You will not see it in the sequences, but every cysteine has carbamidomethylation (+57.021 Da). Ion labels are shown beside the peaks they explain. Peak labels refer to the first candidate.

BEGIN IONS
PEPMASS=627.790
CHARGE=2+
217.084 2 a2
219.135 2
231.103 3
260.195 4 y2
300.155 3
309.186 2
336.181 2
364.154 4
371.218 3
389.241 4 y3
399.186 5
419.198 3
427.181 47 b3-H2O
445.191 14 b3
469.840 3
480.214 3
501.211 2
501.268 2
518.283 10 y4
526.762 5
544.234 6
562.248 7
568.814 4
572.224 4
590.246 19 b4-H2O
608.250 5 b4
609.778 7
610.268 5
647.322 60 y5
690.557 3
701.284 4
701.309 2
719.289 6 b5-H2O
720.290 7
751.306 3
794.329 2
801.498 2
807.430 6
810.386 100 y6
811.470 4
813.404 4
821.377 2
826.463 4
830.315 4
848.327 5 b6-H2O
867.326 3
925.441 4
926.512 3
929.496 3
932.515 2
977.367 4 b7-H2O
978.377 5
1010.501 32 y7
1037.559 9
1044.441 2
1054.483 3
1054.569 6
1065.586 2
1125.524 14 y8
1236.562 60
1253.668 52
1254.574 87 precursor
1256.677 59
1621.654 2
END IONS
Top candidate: EDK(lac)YEEEIK, fairly confident
Mods: lactylation on K3 | Elemental formula: C54H83N11O23 | Matched intensity: 55% | Bond coverage: 7 of 8 | Precursor neutral mass: 1253.565 Da | Order not shown by the fragments: I8-K9

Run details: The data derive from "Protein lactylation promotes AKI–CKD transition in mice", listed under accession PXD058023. Organism(s): Mus musculus. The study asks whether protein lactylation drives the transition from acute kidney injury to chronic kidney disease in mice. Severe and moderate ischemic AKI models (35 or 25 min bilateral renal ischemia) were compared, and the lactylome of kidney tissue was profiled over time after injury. Conditions of this sample: material: kidney. Proteins were subjected to digestion with trypsin. Spectra were acquired on timsTOF Pro. Note that fragments of known charge are reported as if singly charged.